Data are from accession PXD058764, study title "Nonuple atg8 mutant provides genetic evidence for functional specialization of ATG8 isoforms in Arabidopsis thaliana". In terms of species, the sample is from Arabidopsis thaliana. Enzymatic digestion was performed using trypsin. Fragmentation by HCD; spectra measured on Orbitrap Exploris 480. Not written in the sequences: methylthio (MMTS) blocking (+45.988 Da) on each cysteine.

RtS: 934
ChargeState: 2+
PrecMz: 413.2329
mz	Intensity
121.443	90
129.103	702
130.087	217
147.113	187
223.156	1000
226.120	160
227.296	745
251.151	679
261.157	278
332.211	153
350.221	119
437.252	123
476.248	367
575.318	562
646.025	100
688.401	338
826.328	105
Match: HIVSQNK, almost certain
Mods: none
Chemical formula: C35H60N12O11
Calculated mass: 824.4505 Da
Precursor mass error: +1.0 ppm
Backbone bonds with an ion: 6 of 6
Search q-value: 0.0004
Fragment ions:
223.16 a(2)
129.10 y(1)-H2O
251.15 b(2)
575.32 y(5)
476.25 y(4)
688.40 y(6)
261.16 y(2)
130.09 y(1)-NH3
147.11 y(1)
332.21 b(3)-H2O
437.25 b(4)
350.22 b(3)